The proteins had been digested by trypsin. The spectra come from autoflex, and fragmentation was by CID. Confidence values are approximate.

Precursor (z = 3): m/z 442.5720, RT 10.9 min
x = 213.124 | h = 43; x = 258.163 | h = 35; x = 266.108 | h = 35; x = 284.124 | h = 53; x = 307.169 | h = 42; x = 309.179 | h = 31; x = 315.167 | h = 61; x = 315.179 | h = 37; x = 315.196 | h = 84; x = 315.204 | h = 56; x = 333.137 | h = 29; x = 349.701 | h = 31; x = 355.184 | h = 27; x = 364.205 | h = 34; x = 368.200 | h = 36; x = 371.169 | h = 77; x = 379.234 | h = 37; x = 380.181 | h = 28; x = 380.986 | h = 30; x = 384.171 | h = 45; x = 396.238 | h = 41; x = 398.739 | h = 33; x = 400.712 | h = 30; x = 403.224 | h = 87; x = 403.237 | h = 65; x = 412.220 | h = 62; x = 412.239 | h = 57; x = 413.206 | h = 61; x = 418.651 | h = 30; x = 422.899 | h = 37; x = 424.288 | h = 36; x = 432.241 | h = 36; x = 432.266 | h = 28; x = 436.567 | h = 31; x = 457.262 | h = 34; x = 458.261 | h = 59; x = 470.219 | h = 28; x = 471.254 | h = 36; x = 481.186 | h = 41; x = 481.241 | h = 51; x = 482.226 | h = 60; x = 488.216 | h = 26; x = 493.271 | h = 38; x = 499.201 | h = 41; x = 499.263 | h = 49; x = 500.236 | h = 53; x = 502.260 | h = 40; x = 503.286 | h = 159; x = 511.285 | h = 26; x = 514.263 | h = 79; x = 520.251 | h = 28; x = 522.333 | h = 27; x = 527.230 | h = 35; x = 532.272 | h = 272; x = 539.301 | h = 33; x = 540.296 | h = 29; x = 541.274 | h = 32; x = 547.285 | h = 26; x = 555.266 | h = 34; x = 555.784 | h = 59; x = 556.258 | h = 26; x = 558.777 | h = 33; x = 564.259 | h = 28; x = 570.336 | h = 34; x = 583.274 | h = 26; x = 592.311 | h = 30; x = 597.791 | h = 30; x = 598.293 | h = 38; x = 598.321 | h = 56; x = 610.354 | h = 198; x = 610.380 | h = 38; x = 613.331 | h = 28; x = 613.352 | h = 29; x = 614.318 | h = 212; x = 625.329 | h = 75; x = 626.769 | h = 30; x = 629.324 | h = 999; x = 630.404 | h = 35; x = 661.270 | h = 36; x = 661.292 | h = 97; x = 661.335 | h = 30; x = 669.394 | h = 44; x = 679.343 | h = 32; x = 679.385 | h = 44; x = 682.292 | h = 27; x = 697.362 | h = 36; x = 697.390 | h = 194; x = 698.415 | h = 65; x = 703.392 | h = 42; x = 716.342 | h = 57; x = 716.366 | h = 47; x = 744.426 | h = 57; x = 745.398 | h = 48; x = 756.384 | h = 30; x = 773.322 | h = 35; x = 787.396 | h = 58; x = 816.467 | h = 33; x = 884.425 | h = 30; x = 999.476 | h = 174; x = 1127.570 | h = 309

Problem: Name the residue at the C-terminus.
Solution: Residue: arginine (R).

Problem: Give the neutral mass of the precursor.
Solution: First m/z − 1.00728, then × 3: 1324.694 Da.

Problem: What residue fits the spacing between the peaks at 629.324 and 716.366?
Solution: With a residue mass of 87.032, serine (S) matches the gap of 87.042.

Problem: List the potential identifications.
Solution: VVKPDASPEEVR
How sure: very high, 99%

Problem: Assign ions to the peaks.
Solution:
403.22 y3
532.27 y4
629.32 y5
315.17 y5^2
716.37 y6
787.40 y7
999.48 y9
500.24 y9^2
1127.57 y10
424.29 b4
610.35 b6
697.39 b7
514.26 y4-H2O
884.43 y8-H2O
555.78 y10-NH3^2
679.39 b7-H2O
669.39 a7
436.57 precursor-H2O^3
284.12 int. PDA
412.22 int. KPDA

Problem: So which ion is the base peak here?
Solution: m/z 629.324 is due to y5, that is, the last 5 residues (PEEVR), charge 1+.

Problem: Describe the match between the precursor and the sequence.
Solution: The mass error is -3.4 ppm, as the calculated m/z is 442.5735.